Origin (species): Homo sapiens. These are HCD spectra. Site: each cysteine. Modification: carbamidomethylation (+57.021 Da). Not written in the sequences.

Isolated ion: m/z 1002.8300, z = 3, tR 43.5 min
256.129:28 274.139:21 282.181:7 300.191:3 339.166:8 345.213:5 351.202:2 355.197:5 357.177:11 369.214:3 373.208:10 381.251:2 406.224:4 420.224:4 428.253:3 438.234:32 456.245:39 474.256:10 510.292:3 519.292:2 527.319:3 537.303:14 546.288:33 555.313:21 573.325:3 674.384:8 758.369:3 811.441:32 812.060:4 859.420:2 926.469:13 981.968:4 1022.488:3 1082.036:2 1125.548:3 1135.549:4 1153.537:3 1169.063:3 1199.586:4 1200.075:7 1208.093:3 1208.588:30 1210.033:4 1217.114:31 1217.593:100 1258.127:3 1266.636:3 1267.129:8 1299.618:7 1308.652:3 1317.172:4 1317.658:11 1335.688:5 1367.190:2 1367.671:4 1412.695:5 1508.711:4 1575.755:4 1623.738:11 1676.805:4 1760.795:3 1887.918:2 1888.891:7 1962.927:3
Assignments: 1217.593: y22++, 456.245: b5-H2O, 546.288: y5, 811.441: y7, 1208.588: y22-H2O++, 256.129: b3-H2O, 555.313: b6-H2O, 274.139: b3, 926.469: y8, 1317.658: y24++, 474.256: b5, 373.208: b4, 674.384: y6, 1267.129: y23++, 1299.618: y11, 282.181: int(VVT-H2O), 1888.891: y16-NH3, 355.197: b4-H2O, 1412.695: y12, 345.213: a4, 981.968: y17++, 406.224: y7++, 1575.755: y13, 1676.805: y14, 573.325: b6, 1308.652: y24-H2O++, 1125.548: y20++, 1258.127: y23-H2O++, 1962.927: y17, 1169.063: y21++, 300.191: int(VVT), 1367.190: y25++, 1887.918: y16-H2O, 1082.036: y19++
Call: SSVVTVPSSSLGTQTYICNVN(deam)HKPSNTK (very high)
Modifications: deamidation on N21
Monoisotopic mass: 3005.4764 Da
Intensity explained: 70%
Bonds covered: 16 of 27
Neutral mass: 3005.468 Da
Order not fixed by the main ion series: S1-V3, S10-L11, G12-Q14, C18-V20, P24-K28